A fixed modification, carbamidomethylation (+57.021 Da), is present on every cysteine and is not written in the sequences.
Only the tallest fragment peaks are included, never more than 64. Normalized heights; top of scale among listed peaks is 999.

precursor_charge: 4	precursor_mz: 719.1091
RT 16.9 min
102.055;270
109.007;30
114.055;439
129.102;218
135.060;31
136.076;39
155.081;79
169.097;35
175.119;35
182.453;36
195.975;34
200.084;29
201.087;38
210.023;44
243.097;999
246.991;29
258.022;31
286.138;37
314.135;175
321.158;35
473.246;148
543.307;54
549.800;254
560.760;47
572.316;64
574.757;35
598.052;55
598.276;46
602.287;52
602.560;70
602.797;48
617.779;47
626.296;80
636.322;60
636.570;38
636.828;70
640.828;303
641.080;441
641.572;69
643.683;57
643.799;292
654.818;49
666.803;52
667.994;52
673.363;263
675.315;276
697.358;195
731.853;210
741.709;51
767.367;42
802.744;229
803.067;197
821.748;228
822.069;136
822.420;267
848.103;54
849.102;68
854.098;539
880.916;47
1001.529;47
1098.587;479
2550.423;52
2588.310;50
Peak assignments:
175.119: y1 +R
473.246: y5
572.316: y6 +V
673.363: y7 +T
1001.529: y10 +AEK
1098.587: y11 +P
549.800: y11(2+)
802.744: y24(3+)
821.748: y25(3+) +G
854.098: y26(3+) +P
640.828: y26(4+)
114.055: b1 +[Acetyl]-A
243.097: b2 +E
314.135: b3 +A
560.760: b12-H2O(2+)
286.138: a3
155.081: int PG
169.097: int AP
201.087: int EA
102.055: imm E
641.080: y26(4+) isotope
Ranked matches:
- [Acetyl]-AEAPGPSGESRGHSATQLPAEKTVGGPSR (prob. 90%)
PTMs: acetylation on the N-terminus
Calculated mass: 2872.4064 Da
Error: +0.3 ppm
Intensity explained: 60%
Bond coverage: 11 of 28
Protein match: Testis-specific H1 histone (H1-7, Q75WM6)
Position in protein: 23-51
Taxon: Homo sapiens
Measured neutral mass: 2872.407 Da
Stretches of unproven order: P6-L18, A20-K22, G25-S28

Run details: The sample was sourced from Homo sapiens. Conditions of this sample: material: ejaculated spermatozoa. The technique used to fragment the peptides was HCD.